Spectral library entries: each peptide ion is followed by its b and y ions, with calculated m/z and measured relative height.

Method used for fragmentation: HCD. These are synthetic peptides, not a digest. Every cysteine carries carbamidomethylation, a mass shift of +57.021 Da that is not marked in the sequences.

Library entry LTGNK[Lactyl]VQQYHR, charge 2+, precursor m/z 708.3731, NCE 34
175.12 604 y1
215.14 179 b2
312.18 378 y2
475.24 368 y3
586.32 123 b5
601.31 120 y9++
603.30 407 y4
731.36 999 y5
830.43 857 y6
1030.54 197 y7
1201.61 575 y9
1302.65 143 y10

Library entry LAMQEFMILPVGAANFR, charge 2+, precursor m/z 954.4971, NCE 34
175.12 381 y1
185.13 143 b2
316.17 92 b3
322.19 47 y2
444.23 53 b4
507.27 46 y4
573.27 40 b5
635.33 75 y6
720.34 61 b6
831.45 999 y8
944.53 521 y9
1057.62 389 y10
1188.66 411 y11
1335.72 292 y12
1464.77 134 y13

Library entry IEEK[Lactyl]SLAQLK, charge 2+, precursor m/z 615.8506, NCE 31
147.11 999 y1
243.13 352 b2
260.20 91 y2
330.17 113 b5++
388.26 46 y3
430.27 10 y7++
459.29 136 y4
494.79 57 y8++
559.31 9 y9++
572.29 52 b4
572.38 331 y5
659.41 167 y6
859.52 51 y7
971.50 7 b8
988.57 207 y8
1117.61 145 y9

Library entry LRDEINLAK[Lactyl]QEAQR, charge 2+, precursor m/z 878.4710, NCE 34
175.12 999 y1
270.19 175 b2
374.21 431 y3
385.22 303 b3
514.26 360 b4
741.39 174 b6
831.43 211 y6
902.47 462 y7
925.51 305 b8
1015.55 259 y8
1125.63 283 b9
1129.60 521 y9
1242.68 404 y10
1253.68 197 b10
1371.72 287 y11
1382.73 554 b11
1486.75 484 y12

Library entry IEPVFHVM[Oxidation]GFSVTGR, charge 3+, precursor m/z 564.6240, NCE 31
175.12 999 y1
232.14 17 y2
243.13 228 b2
333.19 76 y3
432.26 31 y4
439.26 7 b4
485.24 38 y9++
485.25 38 b8++
519.29 14 y5
553.77 114 y10++
586.32 7 b5
587.29 6 b10++
627.31 171 y11++
676.84 71 y12++
723.38 76 y7
723.38 76 b6
725.37 295 y13++
789.89 83 y14++
870.41 105 y8
969.48 38 y9
969.49 38 b8

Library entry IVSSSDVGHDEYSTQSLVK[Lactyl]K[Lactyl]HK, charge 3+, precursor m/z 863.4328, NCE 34
147.11 162 y1
213.16 753 b2
284.17 630 y2
300.19 177 b3
342.71 82 y4++
484.29 622 y3
684.40 834 y4
783.47 799 y5
896.56 240 y6
922.46 262 y14++
950.97 503 y15++
983.59 741 y7
1000.51 375 y16++
1101.54 199 y18++
1111.65 106 y8
1126.50 100 b11
1145.05 198 y19++
1188.57 999 y20++
1212.69 243 y9
1238.10 195 y21++
1289.56 147 b12
1299.73 311 y10
1462.79 213 y11
1591.83 170 y12
1692.73 95 b16
1706.86 211 y13

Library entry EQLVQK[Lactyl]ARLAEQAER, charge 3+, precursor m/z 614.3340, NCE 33
175.12 477 y1
258.11 56 b2
304.16 92 y2
371.19 80 b3
375.20 176 y3
503.26 289 y4
632.30 535 y5
703.34 999 y6
816.42 823 y7

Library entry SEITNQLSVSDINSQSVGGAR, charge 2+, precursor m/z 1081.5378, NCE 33
175.12 241 y1
217.08 230 b2
360.20 230 y4
545.26 106 b5
875.43 165 y9
988.52 244 y10
1103.54 230 y11
1190.58 622 y12
1289.64 242 y13
1376.68 999 y14
1489.76 319 y15

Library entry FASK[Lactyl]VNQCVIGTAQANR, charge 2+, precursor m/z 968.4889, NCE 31
175.12 317 y1
219.11 141 b2
289.16 205 y2
306.14 41 b3
360.20 189 y3
488.26 535 y4
506.26 215 b4
559.29 252 y5
605.33 101 b5
638.82 15 b11++
660.34 133 y6
717.36 999 y7
719.37 69 b6
830.45 686 y8
847.43 19 b7
929.52 356 y9
1007.46 157 b8
1219.61 23 b10
1276.64 8 b11
1576.78 28 b14
1788.90 12 y16

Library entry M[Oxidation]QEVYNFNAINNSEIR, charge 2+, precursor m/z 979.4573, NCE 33
175.12 214 y1
276.10 595 b2
288.20 226 y2
405.14 916 b3
417.25 55 y3
504.21 232 b4
504.28 119 y4
618.32 100 y5
667.28 35 b5
732.36 423 y6
845.45 288 y7
916.48 284 y8
928.39 33 b7
1030.53 566 y9
1177.60 481 y10
1291.64 729 y11
1454.70 999 y12
1553.77 309 y13
1682.81 196 y14